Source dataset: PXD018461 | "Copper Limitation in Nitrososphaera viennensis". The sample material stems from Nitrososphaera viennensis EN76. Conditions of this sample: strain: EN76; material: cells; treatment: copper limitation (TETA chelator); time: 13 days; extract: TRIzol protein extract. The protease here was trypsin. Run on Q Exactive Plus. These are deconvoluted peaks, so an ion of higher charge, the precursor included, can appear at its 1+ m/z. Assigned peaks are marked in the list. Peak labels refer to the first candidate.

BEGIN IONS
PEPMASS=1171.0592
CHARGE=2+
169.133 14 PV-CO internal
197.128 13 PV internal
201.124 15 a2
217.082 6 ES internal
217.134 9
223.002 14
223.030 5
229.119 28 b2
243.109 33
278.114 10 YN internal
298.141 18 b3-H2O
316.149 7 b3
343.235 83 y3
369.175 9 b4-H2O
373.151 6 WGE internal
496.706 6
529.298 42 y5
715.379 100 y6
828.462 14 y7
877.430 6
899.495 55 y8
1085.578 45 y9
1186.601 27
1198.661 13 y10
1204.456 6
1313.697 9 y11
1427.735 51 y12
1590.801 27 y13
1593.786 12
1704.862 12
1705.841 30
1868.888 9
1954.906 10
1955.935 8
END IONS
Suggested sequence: VESASYNYNDLWAIWGEPVK (0.99)
Modifications: none; Theoretical neutral mass: 2340.1063 Da; Mass error: -1.0 ppm; Share of listed intensity explained: 75%; Cleavages seen: 12 of 19; Species: Nitrososphaera viennensis; Precursor neutral mass: 2340.104 Da; Order not fixed by the main ion series: V1-E2, A4-N7, G16-E17, P18-K20